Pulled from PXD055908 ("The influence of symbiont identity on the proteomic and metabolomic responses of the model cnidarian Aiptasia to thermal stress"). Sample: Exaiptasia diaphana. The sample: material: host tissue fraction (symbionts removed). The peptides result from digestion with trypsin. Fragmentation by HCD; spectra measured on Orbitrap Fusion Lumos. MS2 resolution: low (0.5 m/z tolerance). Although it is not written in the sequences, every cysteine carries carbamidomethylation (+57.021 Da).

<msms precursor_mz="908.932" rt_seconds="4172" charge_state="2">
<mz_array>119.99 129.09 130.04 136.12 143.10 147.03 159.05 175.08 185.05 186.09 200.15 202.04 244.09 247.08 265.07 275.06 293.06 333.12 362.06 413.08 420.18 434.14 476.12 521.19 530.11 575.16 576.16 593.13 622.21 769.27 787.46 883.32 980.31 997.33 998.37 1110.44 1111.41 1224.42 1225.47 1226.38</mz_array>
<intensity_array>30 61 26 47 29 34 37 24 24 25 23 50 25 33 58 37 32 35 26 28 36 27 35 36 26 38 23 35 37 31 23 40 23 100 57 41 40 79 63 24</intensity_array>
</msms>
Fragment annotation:
119.99: F immonium
129.09: y1-H2O
136.12: Y immonium
147.03: y1
159.05: W immonium
265.07: a2
275.06: b2-H2O
293.06: b2
333.12: y2
362.06: b3-H2O
420.18: y3
476.12: b4-H2O
521.19: y4
575.16: b5-H2O
593.13: b5
622.21: y5
769.27: y6
883.32: y7
980.31: y8-NH3
997.33: y8
998.37: y8 M+1
1110.44: y9
1224.42: y10
1225.47: y10 M+1
Peptide matches: {"EYSNVNINNFTTSWK": 0.99}
Theoretical neutral mass: 1815.8428 Da | From protein: Uncharacterized protein (A0A913YDU7) | Neutral mass: 1815.849 Da